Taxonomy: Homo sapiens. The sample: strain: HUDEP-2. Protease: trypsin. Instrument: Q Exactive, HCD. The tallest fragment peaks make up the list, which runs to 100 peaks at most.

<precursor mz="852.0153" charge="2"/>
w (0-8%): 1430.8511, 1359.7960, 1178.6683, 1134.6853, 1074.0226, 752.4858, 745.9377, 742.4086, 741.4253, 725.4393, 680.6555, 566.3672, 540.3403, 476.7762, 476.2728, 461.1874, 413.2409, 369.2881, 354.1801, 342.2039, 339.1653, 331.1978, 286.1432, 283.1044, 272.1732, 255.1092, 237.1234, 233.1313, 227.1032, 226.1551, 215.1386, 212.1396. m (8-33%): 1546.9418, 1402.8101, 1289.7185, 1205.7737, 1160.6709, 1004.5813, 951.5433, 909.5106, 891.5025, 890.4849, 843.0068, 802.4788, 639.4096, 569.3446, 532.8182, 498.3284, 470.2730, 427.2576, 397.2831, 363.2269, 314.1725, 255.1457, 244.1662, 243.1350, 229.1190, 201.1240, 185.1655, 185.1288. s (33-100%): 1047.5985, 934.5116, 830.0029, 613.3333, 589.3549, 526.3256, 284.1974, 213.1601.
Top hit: VLALEILPERVPTPR
Reliability: 99%
Mods: none; Elemental formula: C78H135N21O21; Calculated mass: 1702.0141 Da; Precursor error: +1.1 ppm; Bond coverage: 11 of 14; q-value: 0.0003; Order taken from the database: P8-E9, P12-T13, P14-R15
Identified fragments: 185.1288: internal-LA, 185.1655: a2, 213.1601: b2, 215.1386: internal-LE-CO, 227.1032: internal-PE, 243.1350: internal-LE, 255.1457: y2-NH3, 272.1732: y2, 284.1974: b3, 314.1725: internal-ALE, 369.2881: a4, 397.2831: b4, 427.2576: internal-LALE, 470.2730: y4, 476.2728: y8++, 476.7762: y8++ M+1, 498.3284: a5, 526.3256: b5, 532.8182: y9++, 569.3446: y5, 589.3549: y10++, 639.4096: b6, 725.4393: y6, 745.9377: y13++, 752.4858: b7, 802.4788: y14++, 843.0068: precursor-H2O++, 934.5116: y8-NH3, 951.5433: y8, 1047.5985: y9-NH3, 1134.6853: b10, 1160.6709: y10-NH3, 1289.7185: y11-NH3, 1402.8101: y12-NH3